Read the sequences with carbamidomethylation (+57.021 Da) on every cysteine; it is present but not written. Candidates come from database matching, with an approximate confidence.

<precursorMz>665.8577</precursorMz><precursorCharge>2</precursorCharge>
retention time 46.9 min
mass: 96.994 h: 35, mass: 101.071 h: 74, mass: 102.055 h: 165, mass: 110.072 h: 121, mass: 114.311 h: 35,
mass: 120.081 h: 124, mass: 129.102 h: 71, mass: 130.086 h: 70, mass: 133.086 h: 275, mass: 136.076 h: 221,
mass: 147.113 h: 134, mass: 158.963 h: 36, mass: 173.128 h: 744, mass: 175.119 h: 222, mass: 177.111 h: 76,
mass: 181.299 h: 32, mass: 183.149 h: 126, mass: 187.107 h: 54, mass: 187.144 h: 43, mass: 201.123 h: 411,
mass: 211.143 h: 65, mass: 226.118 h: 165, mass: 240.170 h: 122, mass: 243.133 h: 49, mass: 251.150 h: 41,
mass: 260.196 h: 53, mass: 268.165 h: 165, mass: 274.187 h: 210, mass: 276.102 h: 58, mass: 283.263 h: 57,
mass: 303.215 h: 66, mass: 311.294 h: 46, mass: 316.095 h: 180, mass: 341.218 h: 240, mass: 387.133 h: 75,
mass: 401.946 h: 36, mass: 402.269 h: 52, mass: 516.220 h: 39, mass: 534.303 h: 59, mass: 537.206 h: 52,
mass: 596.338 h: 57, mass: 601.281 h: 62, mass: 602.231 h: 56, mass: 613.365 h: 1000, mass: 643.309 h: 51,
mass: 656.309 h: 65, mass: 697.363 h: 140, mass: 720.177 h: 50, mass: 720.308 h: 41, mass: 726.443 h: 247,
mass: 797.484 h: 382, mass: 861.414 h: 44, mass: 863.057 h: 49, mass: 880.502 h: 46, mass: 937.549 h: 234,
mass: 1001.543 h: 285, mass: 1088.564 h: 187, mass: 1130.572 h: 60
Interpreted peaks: [(175.119, "y1"), (274.187, "y2"), (613.365, "y5"), (726.443, "y6"), (797.484, "y7"), (1001.543, "y9"), (201.123, "b2"), (596.338, "y5-NH3"), (937.549, "y9-CH4SO"), (173.128, "a2"), (183.149, "int(LP-CO)"), (211.143, "int(LP)"), (243.133, "int(LE)"), (276.102, "int(GM[Oxidation]A)"), (102.055, "imm. E")]
Interpretation: SLEGM[Oxidation]ALPLEVR
Confidence in the match: 0.99
PTMs: oxidation on M5 | Formula: C57H99N15O19S | Mass error: +3.5 ppm | Intensity explained: 54% | Bond coverage: 7 of 11 | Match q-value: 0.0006 | Protein: Disco interacting protein 2 homolog C (Dip2c, E9PWR4) | Location: 5-16 | Species: Mus musculus | Stretches of unproven order: S1-L2, G4-M5, P8-E10

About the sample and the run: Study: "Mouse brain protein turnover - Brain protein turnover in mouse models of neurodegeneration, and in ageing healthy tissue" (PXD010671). This sample is of Mus musculus origin. Sample details: medium: heavy lysine (13C6-lysine) diet. The digesting enzyme was trypsin. Spectra were acquired by HCD fragmentation; the instrument was Q Exactive.